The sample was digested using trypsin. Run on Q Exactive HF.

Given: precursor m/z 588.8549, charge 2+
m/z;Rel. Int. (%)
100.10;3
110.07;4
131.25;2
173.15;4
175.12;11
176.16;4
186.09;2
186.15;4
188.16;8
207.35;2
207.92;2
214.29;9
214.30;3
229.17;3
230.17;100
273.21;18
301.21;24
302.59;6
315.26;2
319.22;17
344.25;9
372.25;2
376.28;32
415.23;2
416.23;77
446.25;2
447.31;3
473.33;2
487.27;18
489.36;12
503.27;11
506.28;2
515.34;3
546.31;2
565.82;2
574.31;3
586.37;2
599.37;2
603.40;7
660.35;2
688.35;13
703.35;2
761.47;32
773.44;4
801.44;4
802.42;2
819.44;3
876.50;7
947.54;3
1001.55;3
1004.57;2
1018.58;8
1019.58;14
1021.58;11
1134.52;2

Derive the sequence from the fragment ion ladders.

Converting the precursor at m/z 588.8549 (2+) to neutral mass gives 1175.695 Da.

y-ion ladder, read starting at the C-terminus, from H2O plus a proton (19.018):
y1 376.28: +357.26 = K(+229.16)
y2 489.36: +113.08 = L/I
y3 603.40: +114.04 = N
y5 761.47: +158.07 = a gap, perhaps A + S, or G + T
y6 876.50: +115.03 = possibly D
Subtract the last y ion from the whole peptide (MH+): 300.20 = A with the terminal +229.16

Take a proton (1.007) as the start and read the b series from the N-terminus:
b1 301.21: +300.20 = A with the terminal +229.16
b2 416.23: +115.02 = possibly D
b3 503.27: +87.04 = S
b4 574.31: +71.04 = A
b5 688.35: +114.04 = N
b6 801.44: +113.09 = L/I
From the end of the b ladder to the whole peptide (MH+, less water): 357.25 = K(+229.16)

Putting the steps together: [TMT6plex]-A<gap 115.02>SANLK[TMT6plex]. This is not a full sequence. L = Leu or Ile.

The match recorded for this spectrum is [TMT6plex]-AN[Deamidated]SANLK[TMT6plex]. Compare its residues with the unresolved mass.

Gap 115.02 -> N[Deamidated] (115.027)
The peptide's calculated mass is 1175.692 Da.

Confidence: very strong, 99%
Ion assignments: 230.17 (cleaved tag); 416.23 (b2); 761.47 (y5); 376.28 (y1); 301.21 (b1); 273.21 (a1); 688.35 (b5); 489.36 (y2); 503.27 (b3); 603.40 (y3); 876.50 (y6); 801.44 (b6); 773.44 (a6); 574.31 (b4); 660.35 (a5); 546.31 (a4); 586.37 (y3-NH3); 186.09 (int AN)